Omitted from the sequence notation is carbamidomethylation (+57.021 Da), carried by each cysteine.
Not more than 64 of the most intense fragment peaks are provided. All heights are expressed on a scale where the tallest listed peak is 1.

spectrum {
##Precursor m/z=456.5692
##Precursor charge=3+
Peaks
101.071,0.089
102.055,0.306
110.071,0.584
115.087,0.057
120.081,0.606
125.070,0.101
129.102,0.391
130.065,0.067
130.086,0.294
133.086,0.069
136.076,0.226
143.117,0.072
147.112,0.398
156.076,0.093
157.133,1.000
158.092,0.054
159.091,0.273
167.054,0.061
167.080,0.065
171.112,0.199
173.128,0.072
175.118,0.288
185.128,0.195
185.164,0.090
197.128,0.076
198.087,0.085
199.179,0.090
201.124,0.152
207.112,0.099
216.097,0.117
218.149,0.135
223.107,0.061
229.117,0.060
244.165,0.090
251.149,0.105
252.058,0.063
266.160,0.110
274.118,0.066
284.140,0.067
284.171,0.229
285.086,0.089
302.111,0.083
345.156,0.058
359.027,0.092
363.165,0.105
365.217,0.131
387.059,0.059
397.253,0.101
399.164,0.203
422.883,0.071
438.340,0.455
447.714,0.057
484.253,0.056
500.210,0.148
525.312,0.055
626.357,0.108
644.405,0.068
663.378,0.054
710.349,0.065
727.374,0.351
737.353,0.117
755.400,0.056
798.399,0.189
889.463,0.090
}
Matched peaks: y1 147.112; y2 284.171; y3 397.253; y4 525.312; y5 626.357; y6 755.400; y10^3 422.883; b4 500.210; y1-H2O 129.102; y1-NH3 130.086; y2-H2O 266.160; a2 171.112; int PWD 399.164; immonium Q 101.071; immonium E 102.055; immonium H 110.071; immonium W 159.091
Interpretation: TPWDIETQIHK, probability 0.99
Elemental formula: C62H94N16O19 | Calculated monoisotopic mass: 1366.6881 Da | Error: -1.7 ppm | Backbone bonds with an ion: 8 of 10 | Stretches of unproven order: P2-D4

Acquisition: The sample was taken from Rattus norvegicus. Digestion of the proteins employed trypsin. The mass spectrometer used for acquisition was Q Exactive. The software merged each recognised isotope cluster into one peak at charge 1.